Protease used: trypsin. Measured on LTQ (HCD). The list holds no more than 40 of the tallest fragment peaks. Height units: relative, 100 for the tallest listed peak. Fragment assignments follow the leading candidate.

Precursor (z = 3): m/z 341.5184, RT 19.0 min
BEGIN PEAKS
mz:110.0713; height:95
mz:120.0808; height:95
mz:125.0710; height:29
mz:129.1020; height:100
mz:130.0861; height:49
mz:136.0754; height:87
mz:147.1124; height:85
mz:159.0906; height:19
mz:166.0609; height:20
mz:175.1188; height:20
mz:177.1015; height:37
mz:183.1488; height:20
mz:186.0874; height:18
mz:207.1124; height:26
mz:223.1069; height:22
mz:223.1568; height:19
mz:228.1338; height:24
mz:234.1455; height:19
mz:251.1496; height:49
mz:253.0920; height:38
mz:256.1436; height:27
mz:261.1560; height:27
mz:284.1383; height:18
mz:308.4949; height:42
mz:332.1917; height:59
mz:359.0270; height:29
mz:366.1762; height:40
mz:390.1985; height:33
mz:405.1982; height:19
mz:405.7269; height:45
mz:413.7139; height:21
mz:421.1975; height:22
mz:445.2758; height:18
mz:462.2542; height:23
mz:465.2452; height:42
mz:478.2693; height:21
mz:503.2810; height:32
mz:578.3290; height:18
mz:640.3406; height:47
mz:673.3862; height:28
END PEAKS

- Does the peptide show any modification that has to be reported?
  No, none.

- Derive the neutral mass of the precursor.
  The calculation (m/z − 1.00728) × 3 returns 1021.533 Da.

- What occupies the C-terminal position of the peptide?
  Lysine, K.

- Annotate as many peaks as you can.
  y1 +K = 147.11; y3 +GG = 261.16; y4 +E = 390.20; y5 +I = 503.28; y6 +H = 640.34; y7^2 +W = 413.71; y8^3 +P = 308.49; y1-18 = 129.10; y1-17 = 130.09; y7-17^2 = 405.20; PWH internal = 421.20; immonium H = 110.07; immonium W = 159.09

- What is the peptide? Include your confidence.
  VPWHIEGGK - 99%
Likely co-fragmented peptide: VLHDLLGQK (3+), giving y3 = 332.19; y4 = 445.28; b4 = 465.25; b5 = 578.33; y6 = 673.39